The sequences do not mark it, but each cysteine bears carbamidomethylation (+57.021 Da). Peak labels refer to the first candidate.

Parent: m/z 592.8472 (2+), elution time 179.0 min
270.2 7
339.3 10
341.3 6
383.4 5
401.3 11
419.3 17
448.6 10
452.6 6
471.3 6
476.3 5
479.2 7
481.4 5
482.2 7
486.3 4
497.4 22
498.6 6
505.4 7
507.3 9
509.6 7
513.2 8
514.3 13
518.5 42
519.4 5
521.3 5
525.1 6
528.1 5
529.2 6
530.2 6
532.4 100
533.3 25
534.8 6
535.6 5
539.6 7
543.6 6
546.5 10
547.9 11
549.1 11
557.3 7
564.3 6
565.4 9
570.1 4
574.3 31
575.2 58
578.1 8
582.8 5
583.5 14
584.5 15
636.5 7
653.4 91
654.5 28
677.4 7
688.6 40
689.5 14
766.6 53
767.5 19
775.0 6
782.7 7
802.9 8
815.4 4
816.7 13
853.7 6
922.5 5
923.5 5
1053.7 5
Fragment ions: y4 419.3, y5 +L 532.4, y7 +GV 688.6, y8 +Q 816.7, b5 497.4, b7 +GV 653.4, b8 +L 766.6, b9 +S 853.7, b11 +SL 1053.7, y4-H2O 401.3, y5-H2O 514.3, b5-H2O 479.2, b7-NH3 636.5, b10-H2O 922.5, a4 341.3, y5 isotope 533.3, b7 isotope 654.5, y7 isotope 689.5, b8 isotope 767.5
Match: ASPLQGVLSSLL, high
PTMs: none; Elemental formula: C53H93N13O17; Calculated mass: 1183.6812 Da; Precursor error: -1.2 ppm; Share of listed intensity explained: 53%; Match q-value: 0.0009

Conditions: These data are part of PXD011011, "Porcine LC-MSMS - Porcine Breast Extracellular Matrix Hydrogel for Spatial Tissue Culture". The sample derives from Sus scrofa domesticus. Recorded for this sample: material: decellularized breast fatty tissue extracellular matrix. The protein sample was treated with trypsin for digestion. Instrument | LTQ Orbitrap Elite. Fragments were measured at unit resolution, so match them within 0.5 m/z.